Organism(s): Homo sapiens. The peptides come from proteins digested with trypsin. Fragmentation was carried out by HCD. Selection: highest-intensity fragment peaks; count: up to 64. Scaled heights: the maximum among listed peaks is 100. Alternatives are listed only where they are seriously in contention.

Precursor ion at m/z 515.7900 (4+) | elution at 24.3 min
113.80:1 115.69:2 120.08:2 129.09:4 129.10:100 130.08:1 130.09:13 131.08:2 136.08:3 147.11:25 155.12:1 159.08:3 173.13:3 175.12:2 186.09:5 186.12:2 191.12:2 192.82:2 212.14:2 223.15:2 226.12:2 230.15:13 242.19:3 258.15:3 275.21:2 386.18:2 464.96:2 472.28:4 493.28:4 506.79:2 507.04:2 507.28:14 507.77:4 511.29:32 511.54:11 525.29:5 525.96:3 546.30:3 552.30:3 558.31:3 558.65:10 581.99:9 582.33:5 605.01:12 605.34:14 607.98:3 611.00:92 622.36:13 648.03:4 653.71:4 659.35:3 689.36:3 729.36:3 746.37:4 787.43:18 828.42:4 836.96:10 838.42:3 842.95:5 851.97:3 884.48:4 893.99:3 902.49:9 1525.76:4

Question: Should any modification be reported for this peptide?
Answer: No, none.

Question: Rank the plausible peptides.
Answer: TKSAVSDKQDRLNQTLKK
P(correct): 0.99

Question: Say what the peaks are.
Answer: y1-H2O (129.10) | y1-NH3 (130.09) | int(SA-CO) (131.08) | y1 (147.11) | int(SA) (159.08) | b2-H2O (212.14) | b2 (230.15) | int(LK) (242.19) | int(SAV) (258.15) | y2 (275.21) | prec-H2O++++ (511.29) | prec-NH3++++ (511.54) | y13+++ (525.29) | y14+++ (558.31) | y15+++ (581.99) | y16+++ (611.00) | y10++ (622.36) | y17+++ (653.71) | b7 (689.36) | y13++ (787.43) | b15-NH3++ (828.42) | y14++ (836.96) | b16-H2O++ (884.48)